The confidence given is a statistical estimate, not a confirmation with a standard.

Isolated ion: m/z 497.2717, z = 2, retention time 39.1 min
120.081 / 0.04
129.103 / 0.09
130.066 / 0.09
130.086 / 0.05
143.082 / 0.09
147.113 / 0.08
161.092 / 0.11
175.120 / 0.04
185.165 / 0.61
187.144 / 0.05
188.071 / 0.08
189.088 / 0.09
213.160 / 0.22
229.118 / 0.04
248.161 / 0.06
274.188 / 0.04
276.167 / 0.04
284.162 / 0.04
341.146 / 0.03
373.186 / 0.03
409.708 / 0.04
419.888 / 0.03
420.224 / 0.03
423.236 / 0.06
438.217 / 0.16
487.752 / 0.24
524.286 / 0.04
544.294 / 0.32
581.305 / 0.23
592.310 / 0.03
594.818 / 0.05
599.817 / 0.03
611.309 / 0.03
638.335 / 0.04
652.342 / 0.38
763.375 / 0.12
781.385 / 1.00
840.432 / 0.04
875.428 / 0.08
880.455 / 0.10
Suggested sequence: LVEAGTFTR
Probability correct: 0.99
Mods: none | Calculated monoisotopic mass: 992.5291 Da | Intensity explained: 59% | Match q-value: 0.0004 | Order not shown by the fragments: none
Fragment annotation: Imm-F 120.08; y1 175.12; a2 185.17; b2 213.16; internal VE 229.12; y2 276.17; y3 423.24; y4 524.29; y5 581.31; y6 652.34; y7-H2O 763.38; y7 781.39; y8 880.46

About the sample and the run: Enzyme: trypsin. These are HCD spectra acquired on Q Exactive.